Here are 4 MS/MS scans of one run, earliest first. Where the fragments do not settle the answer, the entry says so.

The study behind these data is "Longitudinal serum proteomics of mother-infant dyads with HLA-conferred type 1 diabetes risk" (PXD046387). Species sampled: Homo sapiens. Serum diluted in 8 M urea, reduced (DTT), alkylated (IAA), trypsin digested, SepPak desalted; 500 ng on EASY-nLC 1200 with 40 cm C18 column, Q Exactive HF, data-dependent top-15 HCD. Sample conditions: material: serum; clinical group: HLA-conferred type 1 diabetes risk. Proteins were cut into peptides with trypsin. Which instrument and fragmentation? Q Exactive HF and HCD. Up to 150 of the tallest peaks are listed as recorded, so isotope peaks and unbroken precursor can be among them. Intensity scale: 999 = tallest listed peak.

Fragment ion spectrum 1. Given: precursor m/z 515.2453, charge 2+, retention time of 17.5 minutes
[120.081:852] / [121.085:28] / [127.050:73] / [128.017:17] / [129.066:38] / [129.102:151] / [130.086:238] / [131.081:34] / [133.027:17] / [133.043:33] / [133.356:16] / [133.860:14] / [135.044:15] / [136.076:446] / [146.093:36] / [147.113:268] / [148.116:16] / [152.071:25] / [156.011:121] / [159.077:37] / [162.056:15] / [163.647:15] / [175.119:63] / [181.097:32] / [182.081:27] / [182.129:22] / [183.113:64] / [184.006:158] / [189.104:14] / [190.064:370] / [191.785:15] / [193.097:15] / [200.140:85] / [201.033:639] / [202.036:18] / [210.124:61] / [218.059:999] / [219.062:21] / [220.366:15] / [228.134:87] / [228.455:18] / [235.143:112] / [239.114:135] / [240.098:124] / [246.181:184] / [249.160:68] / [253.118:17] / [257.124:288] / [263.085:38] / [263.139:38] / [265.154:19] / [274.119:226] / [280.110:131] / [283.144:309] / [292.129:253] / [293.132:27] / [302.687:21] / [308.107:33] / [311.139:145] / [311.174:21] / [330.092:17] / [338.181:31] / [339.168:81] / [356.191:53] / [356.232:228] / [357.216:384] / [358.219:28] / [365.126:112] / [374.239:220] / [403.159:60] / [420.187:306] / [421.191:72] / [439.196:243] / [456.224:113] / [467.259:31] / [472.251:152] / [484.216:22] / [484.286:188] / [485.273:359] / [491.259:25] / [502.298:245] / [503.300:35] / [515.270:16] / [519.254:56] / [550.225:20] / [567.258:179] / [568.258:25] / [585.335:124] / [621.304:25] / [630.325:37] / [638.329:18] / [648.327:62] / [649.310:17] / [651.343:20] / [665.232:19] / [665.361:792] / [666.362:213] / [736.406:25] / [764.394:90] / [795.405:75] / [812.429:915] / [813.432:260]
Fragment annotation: 147.113 = y1; 246.181 = y2; 374.239 = y3; 502.298 = y4; 665.361 = y5; 812.429 = y6; 218.059 = b2; 365.126 = b3; 129.102 = y1-H2O; 130.086 = y1-NH3; 357.216 = y3-NH3; 484.286 = y4-H2O; 485.273 = y4-NH3; 795.405 = y6-NH3; 190.064 = a2; 200.140 = int(QV-CO); 228.134 = int(QV); 257.124 = int(QQ); 280.110 = int(C[Carbamidomethyl]F-CO); 283.144 = int(FY-CO); 292.129 = int(YQ); 308.107 = int(C[Carbamidomethyl]F); 311.139 = int(FY); 356.191 = int(QQV); 420.187 = int(YQQ); 439.196 = int(FYQ); 519.254 = int(YQQV); 567.258 = int(FYQQ); 120.081 = imm. F; 133.043 = imm. C(cam); 136.076 = imm. Y; 121.085 = imm. F iso1; 148.116 = y1 iso1; 219.062 = b2 iso1; 293.132 = int(YQ) iso1; 358.219 = y3-NH3 iso1; 421.191 = int(YQQ) iso1; 503.300 = y4 iso1; 568.258 = int(FYQQ) iso1; 666.362 = y5 iso1; 813.432 = y6 iso1
Proposed peptide: GC[Carbamidomethyl]FYQQVK (prob. 0.99)
PTMs: carbamidomethylation on C2; Bonds covered: 6 of 7

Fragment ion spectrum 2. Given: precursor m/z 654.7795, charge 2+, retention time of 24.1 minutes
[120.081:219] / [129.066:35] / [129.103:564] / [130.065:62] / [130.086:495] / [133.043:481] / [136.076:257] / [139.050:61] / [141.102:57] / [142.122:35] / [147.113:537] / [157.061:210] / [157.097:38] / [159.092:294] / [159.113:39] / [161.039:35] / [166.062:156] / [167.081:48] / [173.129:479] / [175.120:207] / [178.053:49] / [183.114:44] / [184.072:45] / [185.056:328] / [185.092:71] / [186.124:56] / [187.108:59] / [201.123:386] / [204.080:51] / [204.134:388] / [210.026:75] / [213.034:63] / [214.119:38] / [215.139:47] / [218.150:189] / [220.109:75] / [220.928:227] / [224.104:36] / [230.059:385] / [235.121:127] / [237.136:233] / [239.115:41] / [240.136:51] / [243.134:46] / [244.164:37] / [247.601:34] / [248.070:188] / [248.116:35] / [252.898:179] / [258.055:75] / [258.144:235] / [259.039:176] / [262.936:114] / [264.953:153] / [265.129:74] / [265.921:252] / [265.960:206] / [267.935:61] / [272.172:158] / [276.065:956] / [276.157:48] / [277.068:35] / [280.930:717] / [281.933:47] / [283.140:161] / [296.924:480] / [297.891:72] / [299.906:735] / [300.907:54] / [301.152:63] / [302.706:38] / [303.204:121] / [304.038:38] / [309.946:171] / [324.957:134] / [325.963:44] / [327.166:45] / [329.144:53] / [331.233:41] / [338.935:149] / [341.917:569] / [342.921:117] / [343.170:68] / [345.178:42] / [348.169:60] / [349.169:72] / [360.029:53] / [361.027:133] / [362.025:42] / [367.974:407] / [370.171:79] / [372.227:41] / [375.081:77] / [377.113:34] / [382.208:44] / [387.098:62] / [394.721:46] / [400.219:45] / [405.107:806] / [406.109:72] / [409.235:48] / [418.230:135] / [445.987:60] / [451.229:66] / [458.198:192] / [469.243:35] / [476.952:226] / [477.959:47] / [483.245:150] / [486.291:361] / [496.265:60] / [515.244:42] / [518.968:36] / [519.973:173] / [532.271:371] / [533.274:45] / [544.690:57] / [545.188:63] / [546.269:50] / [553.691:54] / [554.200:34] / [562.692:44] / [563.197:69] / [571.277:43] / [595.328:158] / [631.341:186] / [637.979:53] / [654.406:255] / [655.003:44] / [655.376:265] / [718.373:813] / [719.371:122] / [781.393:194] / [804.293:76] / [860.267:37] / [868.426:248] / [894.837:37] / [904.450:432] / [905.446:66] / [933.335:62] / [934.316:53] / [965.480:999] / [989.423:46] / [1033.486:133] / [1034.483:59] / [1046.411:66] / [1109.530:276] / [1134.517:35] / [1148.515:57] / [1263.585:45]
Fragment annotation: 147.113 = y1; 204.134 = y2; 303.204 = y3; 418.230 = y4; 532.271 = y5; 631.341 = y6; 718.373 = y7; 904.450 = y8; 1033.486 = y9; 1148.515 = y10; 276.065 = b2; 405.107 = b3; 129.103 = y1-H2O; 130.086 = y1-NH3; 186.124 = y2-H2O; 187.108 = y2-NH3; 400.219 = y4-H2O; 515.244 = y5-NH3; 258.055 = b2-H2O; 387.098 = b3-H2O; 133.043 = a1; 248.070 = a2; 377.113 = a3; 283.140 = int(SVN-H2O); 301.152 = int(SVN); 329.144 = int(VNS[Formyl]); 159.092 = imm. W; 277.068 = b2 iso1; 406.109 = b3 iso1; 533.274 = y5 iso1; 719.371 = y7 iso1; 905.446 = y8 iso1; 1034.483 = y9 iso1
Proposed peptide: C[Carbamidomethyl]DEWSVNS[Formyl]VGK (prob. 0.90)
PTMs: carbamidomethylation on C1 and formylation on S8; Bonds covered: 10 of 10

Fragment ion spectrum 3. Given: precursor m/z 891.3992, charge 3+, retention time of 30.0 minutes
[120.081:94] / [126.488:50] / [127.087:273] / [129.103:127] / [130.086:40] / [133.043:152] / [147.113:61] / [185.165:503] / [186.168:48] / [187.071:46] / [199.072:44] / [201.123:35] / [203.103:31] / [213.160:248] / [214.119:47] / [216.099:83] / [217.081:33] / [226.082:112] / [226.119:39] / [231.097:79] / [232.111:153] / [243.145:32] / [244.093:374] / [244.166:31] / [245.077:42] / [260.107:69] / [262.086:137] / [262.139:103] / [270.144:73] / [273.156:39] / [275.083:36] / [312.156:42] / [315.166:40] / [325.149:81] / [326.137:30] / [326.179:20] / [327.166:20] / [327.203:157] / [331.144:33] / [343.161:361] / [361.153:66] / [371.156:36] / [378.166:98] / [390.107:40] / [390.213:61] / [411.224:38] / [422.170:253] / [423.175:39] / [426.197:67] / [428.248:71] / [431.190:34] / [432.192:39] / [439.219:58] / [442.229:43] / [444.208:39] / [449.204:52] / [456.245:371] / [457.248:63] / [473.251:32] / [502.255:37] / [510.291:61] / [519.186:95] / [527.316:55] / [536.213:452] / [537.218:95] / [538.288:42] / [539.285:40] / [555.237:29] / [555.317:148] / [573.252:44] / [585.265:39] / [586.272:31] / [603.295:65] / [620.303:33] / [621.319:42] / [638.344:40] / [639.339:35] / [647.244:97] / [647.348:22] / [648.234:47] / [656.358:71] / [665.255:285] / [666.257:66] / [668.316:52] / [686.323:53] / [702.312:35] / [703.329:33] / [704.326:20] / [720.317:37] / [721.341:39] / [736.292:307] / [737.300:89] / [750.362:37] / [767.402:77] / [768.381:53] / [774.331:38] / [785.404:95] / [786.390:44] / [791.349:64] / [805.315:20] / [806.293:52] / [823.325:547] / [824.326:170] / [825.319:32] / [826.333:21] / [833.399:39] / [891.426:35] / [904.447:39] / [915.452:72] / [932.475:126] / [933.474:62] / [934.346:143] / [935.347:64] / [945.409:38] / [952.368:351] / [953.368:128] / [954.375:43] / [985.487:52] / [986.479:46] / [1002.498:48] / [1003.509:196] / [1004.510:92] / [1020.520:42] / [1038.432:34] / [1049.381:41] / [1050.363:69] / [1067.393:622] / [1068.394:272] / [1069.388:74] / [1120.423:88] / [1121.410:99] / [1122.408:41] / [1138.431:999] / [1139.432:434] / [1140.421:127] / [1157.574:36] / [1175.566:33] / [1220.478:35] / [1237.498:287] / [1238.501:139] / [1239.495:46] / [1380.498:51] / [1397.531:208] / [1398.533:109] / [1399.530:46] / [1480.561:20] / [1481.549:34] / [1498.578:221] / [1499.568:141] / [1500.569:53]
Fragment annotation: -
Proposed peptide: unknown

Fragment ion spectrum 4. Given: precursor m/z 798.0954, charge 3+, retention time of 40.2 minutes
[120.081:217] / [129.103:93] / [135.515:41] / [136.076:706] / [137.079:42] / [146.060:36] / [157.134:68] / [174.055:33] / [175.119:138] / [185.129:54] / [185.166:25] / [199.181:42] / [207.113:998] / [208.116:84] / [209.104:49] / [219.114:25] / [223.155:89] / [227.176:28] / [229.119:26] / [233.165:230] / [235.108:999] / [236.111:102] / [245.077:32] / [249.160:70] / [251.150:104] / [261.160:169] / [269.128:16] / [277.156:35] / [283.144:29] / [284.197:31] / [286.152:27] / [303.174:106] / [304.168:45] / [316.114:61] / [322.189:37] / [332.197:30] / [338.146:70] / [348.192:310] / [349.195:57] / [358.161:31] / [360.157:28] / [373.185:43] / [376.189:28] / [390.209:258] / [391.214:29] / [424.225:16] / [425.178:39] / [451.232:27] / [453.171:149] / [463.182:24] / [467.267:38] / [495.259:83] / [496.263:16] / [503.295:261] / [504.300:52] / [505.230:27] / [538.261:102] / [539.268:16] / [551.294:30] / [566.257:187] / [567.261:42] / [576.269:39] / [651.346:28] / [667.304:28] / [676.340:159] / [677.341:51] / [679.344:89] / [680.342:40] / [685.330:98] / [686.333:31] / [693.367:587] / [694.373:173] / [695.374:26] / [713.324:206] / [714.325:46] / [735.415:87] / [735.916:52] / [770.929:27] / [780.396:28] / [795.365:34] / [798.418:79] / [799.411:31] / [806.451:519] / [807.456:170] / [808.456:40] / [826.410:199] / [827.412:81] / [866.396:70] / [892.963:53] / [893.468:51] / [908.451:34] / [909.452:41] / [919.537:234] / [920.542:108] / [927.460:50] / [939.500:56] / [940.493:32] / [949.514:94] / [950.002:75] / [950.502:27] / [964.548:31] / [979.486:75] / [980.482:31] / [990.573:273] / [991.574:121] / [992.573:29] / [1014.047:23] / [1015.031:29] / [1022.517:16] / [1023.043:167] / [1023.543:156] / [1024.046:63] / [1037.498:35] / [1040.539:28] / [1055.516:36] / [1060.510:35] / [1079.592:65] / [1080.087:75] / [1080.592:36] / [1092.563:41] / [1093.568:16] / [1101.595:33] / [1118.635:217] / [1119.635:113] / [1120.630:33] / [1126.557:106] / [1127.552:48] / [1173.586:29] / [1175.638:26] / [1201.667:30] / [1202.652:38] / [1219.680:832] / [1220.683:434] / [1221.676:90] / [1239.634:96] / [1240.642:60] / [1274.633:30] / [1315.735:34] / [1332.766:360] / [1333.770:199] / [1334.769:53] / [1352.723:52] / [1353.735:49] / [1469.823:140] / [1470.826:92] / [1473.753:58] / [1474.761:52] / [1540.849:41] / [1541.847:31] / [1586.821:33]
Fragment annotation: 175.119 = y1; 303.174 = y2; 390.209 = y3; 503.295 = y4; 693.367 = y5; 806.451 = y6; 919.537 = y7; 990.573 = y8; 1118.635 = y9; 1219.680 = y10; 1332.766 = y11; 1469.823 = y12; 735.415 = y12^2; 1540.849 = y13; 770.929 = y13^2; 892.963 = y15^2; 949.514 = y16^2; 1023.043 = y17^2; 1079.592 = y18^2; 235.108 = b2; 348.192 = b3; 495.259 = b4; 1060.510 = b9; 1173.586 = b10; 1274.633 = b11; 1586.821 = b14; 286.152 = y2-NH3; 373.185 = y3-NH3; 676.340 = y5-NH3; 1101.595 = y9-NH3; 1201.667 = y10-H2O; 1202.652 = y10-NH3; 1315.735 = y11-NH3; 1014.047 = y17-H2O^2; 207.113 = a2; 467.267 = a4; 157.134 = int(AL-CO); 185.129 = int(AL); 199.181 = int(LI-CO); 209.104 = int(AH); 223.155 = int(HI-CO); 227.176 = int(LI); 229.119 = int(ID); 233.165 = int(IF-CO); 245.077 = int(DE); 249.160 = int(YI-CO); 251.150 = int(HI); 261.160 = int(IF); 277.156 = int(YI); 304.168 = int(IW[Trp->Kynurenin]); 316.114 = int(DEA); 322.189 = int(AHI); 338.146 = int(EAH); 358.161 = int(IDE); 376.189 = int(FID); 424.225 = int(YIF); 451.232 = int(EAHI); 453.171 = int(DEAH); 505.230 = int(FIDE); 120.081 = imm. F; 136.076 = imm. Y; 137.079 = imm. Y iso1; 208.116 = a2 iso1; 236.111 = b2 iso1; 349.195 = b3 iso1; 391.214 = y3 iso1; 496.263 = b4 iso1; 504.300 = y4 iso1; 677.341 = y5-NH3 iso1; 694.373 = y5 iso1; 695.374 = y5 iso2; 735.916 = y12^2 iso1; 807.456 = y6 iso1; 808.456 = y6 iso2; 893.468 = y15^2 iso1; 920.542 = y7 iso1; 991.574 = y8 iso1; 992.573 = y8 iso2; 1023.543 = y17^2 iso1; 1024.046 = y17^2 iso2; 1080.087 = y18^2 iso1; 1080.592 = y18^2 iso2; 1119.635 = y9 iso1; 1120.630 = y9 iso2; 1220.683 = y10 iso1; 1333.770 = y11 iso1; 1334.769 = y11 iso2; 1470.826 = y12 iso1; 1541.847 = y13 iso1
Proposed peptide: AYIFIDEAHITQALIW[Trp->Kynurenin]LSQR (prob. 0.90)
PTMs: oxidation to kynurenine on W16; Bonds covered: 17 of 19